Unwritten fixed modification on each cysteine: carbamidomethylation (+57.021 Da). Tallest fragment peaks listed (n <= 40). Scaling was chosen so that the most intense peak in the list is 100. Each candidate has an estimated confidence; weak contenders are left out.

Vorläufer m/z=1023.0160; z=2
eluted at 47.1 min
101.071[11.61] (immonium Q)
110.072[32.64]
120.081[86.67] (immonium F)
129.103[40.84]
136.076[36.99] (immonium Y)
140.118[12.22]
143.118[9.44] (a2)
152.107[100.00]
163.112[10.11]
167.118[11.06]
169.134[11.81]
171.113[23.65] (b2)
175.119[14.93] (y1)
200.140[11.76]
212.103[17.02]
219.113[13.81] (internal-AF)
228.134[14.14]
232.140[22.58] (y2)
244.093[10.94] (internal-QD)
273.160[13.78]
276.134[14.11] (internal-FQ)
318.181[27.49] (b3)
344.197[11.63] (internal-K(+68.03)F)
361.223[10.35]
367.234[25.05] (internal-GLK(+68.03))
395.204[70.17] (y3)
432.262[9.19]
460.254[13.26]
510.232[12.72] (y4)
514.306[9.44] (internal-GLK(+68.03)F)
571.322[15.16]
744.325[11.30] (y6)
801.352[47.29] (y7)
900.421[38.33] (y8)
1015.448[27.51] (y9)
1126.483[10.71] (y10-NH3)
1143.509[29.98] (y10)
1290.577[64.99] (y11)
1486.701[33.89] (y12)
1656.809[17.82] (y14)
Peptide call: VAFAGLK(+68.03)FQDVGSFDYGR - 0.90
Mods: crotonylation on K7
Elemental formula: C96H137N23O27
Cleavages seen: 14 of 17
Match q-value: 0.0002
Order not fixed by the main ion series: V1-A2, G5-L6, S13-F14

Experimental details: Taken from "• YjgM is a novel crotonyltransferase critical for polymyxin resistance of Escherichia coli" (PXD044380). The origin of the sample is Escherichia coli. Sample details: material: whole-cell protein; genotype: wild type; extract: crotonyl-lysine peptide enrichment. Digestion protease: trypsin. Run on Q Exactive, fragmented with HCD.